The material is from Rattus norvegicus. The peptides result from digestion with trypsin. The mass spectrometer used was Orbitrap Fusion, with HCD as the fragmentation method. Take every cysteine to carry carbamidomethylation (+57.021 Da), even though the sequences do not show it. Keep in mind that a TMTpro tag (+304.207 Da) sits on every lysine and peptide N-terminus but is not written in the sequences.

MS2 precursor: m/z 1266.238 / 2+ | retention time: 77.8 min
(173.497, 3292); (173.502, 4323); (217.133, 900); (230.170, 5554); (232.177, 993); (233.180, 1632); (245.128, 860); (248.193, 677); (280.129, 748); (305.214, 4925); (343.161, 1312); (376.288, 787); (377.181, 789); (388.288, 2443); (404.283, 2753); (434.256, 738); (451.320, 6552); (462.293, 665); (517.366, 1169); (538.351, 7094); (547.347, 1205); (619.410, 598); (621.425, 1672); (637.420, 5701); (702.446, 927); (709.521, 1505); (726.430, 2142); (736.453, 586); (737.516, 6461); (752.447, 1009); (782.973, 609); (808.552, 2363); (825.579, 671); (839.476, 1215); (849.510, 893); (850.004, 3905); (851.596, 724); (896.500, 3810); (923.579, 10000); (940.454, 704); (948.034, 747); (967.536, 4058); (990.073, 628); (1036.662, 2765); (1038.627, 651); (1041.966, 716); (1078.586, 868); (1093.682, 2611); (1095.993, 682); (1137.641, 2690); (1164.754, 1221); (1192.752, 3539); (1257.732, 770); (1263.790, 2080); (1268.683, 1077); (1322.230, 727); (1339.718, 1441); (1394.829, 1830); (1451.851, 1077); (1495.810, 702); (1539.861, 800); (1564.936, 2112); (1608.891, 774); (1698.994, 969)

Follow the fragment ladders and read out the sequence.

Taking the precursor at m/z 1266.238 with its charge of 2+, we get a neutral mass of 2530.461 Da.

y ladder (C-terminus first), start = water + proton (19.018):
y1 451.320: +432.302 = K(+304.21)
y2 538.351: +87.031 = S
y3 637.420: +99.069 = V
y4 752.447: +115.027 = D
y5 839.476: +87.029 = S
y6 896.500: +57.024 = G
y7 967.536: +71.036 = A
y9 1137.641: +170.105 = possibly A + V, or G + L/I
y10 1268.683: +131.042 = M
y11 1339.718: +71.035 = A
y? 1495.810: +156.092 = possibly R, or G + V
y? 1608.891: +113.081 = L/I
Spacing between the final y ion and MH+: 922.58 = possibly K(+304.21) + W, after taking off the terminal +304.21

Beginning at a proton (1.007), read the b ions from the N-terminus:
b1 737.516: +736.509 = K(+304.21) with the terminal +304.21
b2 808.552: +71.036 = A
b3 923.579: +115.027 = D
b4 1036.662: +113.083 = L/I
b5 1093.682: +57.020 = G
b6 1192.752: +99.070 = V
b7 1263.790: +71.038 = A
b8 1394.829: +131.039 = M
b9 1451.851: +57.022 = G
b10 1564.936: +113.085 = L/I

The peptide that matches is KADIGVAMGIAGSDVSK, with a calculated mass of 2530.461 Da. Caveat: nothing in these steps tells L from I.

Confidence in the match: 0.99
Fragment ions:
- 305.21: tag ion
- 451.32: y1
- 538.35: y2
- 619.41: y3-H2O
- 637.42: y3
- 709.52: a1
- 726.43: b9++
- 737.52: b1
- 752.45: y4
- 782.97: b10++
- 808.55: b2
- 839.48: y5
- 896.50: y6
- 923.58: b3
- 948.03: b14++
- 967.54: y7
- 1036.66: b4
- 1093.68: b5
- 1137.64: y9
- 1164.75: a6
- 1192.75: b6
- 1257.73: prec-NH3++
- 1263.79: b7
- 1268.68: y10
- 1339.72: y11
- 1394.83: b8
- 1451.85: b9
- 1495.81: y13
- 1564.94: b10
- 1608.89: y14